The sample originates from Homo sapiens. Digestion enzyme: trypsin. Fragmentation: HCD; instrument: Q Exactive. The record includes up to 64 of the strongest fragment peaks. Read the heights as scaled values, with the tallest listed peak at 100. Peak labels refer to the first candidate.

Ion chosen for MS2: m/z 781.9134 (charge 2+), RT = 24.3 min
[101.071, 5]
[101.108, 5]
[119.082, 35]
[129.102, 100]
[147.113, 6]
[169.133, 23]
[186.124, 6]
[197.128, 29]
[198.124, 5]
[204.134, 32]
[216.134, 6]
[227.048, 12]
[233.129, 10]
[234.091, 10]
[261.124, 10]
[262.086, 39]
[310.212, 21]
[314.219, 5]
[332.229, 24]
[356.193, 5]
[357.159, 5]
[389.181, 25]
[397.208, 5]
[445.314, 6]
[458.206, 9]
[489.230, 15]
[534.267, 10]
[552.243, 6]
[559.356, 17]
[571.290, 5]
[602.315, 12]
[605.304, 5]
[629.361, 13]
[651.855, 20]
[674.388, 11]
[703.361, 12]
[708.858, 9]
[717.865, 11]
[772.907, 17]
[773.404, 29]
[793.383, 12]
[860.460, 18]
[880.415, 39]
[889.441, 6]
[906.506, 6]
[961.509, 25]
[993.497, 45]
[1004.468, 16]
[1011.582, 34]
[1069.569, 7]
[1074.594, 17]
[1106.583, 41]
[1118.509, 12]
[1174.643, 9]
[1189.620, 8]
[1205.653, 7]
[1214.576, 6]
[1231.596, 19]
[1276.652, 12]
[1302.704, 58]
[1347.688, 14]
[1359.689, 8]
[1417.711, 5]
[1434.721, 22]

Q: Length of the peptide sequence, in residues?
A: 14 amino acid residues.

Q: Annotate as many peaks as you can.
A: 147.11 y1 +K, 204.13 y2 +G, 332.23 y3 +K, 445.31 y4 +L, 559.36 y5 +N, 674.39 y6 +D, 860.46 y7 +W, 961.51 y8 +T, 1074.59 y9 +L, 1189.62 y10 +D, 1276.65 y11 +S, 1347.69 y12 +A, 1434.72 y13 +S, 717.87 y13++, 216.13 b2 +KS, 489.23 b5 +ASD, 602.32 b6 +L, 703.36 b7 +T, 889.44 b8 +W, 1004.47 b9 +D, 1118.51 b10 +N, 1231.60 b11 +L, 1359.69 b12 +K, 708.86 b13++ +G, 129.10 y1-H2O, 186.12 y2-H2O, 314.22 y3-H2O, 198.12 b2-H2O, 356.19 b4-H2O, 1214.58 b11-NH3, 101.11 a1, 772.91 precursor-H2O++, 773.40 precursor-NH3++

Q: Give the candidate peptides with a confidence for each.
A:
- KSASDLTWDNLKGK (confidence 99%)
Another precursor seems to contribute: PYQYPALTPEQKK, charge 2, m/z 781.91; its peaks: 261.12 b2, 389.18 b3, 552.24 b4, 629.36 y5, 1011.58 y9, 1174.64 y10, 1302.70 y11